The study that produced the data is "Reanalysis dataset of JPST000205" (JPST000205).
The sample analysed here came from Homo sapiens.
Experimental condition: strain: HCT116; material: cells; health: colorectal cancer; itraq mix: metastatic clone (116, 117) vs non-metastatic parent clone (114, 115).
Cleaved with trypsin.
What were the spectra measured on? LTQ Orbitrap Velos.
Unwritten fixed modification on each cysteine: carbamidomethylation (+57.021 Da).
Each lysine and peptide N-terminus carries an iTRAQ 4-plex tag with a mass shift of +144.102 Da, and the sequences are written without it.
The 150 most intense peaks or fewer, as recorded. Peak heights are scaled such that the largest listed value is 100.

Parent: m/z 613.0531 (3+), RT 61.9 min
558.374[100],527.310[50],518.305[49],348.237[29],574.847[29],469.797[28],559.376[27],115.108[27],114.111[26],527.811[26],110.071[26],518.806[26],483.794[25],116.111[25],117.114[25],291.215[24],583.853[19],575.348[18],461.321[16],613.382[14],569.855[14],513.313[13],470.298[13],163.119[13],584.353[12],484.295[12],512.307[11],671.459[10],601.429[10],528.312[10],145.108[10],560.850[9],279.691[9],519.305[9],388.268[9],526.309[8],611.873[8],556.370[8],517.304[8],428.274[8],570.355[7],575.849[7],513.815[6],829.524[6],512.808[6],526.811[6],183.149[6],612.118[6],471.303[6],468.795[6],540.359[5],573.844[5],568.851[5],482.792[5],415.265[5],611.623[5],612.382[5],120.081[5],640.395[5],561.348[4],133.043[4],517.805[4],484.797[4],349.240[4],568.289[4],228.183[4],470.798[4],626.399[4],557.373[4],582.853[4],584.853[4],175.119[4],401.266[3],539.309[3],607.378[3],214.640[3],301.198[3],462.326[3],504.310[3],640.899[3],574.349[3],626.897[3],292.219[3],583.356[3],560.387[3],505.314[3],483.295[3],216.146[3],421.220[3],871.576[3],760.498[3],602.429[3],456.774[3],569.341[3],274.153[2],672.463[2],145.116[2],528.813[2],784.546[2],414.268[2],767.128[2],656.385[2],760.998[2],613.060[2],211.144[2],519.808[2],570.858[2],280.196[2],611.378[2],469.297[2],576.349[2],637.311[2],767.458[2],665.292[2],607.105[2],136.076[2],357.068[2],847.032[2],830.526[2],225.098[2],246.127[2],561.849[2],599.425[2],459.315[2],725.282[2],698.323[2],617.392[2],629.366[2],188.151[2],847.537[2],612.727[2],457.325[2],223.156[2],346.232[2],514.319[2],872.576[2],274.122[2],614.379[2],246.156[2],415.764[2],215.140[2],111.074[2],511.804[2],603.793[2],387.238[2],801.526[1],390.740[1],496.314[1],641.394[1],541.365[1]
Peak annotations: imm H (110.071); imm H isotope (111.074); reporter (114.111); reporter (115.108); reporter (116.111); reporter (117.114); IP-CO internal (183.149); a1 (188.151); IP internal (211.144); b1 (216.146); HS internal (225.098); y4++ (279.691); y1 (291.215); y1 isotope (292.219); y2 (348.237); y2 isotope (349.240); b5++ (415.265); b5++ isotope (415.764); y3 (461.321); y3 isotope (462.326); b6++ (483.794); b6++ isotope (484.295); b6++ 2nd isotope (484.797); b7-H2O++ (518.305); b7-H2O++ isotope (518.806); b7-H2O++ 2nd isotope (519.305); b7-H2O++ 3rd isotope (519.808); b7++ (527.310); b7++ isotope (527.811); b7++ 2nd isotope (528.312); b7++ 3rd isotope (528.813); y4 (558.374); y4 isotope (559.376); b8-H2O++ (574.847); b8-H2O++ isotope (575.348); b8-H2O++ 2nd isotope (575.849); b8-H2O++ 3rd isotope (576.349); b8++ (583.853); b8++ isotope (584.353); b8++ 2nd isotope (584.853); b3 (601.429); b3 isotope (602.429); p-NH3+++ (607.378); LKPM internal (614.379); b9++ (640.395); b9++ isotope (640.899); y5 (671.459); y5 isotope (672.463); y6 (784.546); a5 (801.526); b5 (829.524); b5 isotope (830.526); y7 (871.576); y7 isotope (872.576)
Proposed peptide: ALKPMHSLIPLGK
Conf.: very strong
Mods: only the fixed ones
Cleavages seen: 10 of 12
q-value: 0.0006
From protein: Lipopolysaccharide-responsive and beige-like anchor protein (LRBA, P50851)
Measured neutral mass: 1836.137 Da
Stretches of unproven order: L2-K3, P4-M5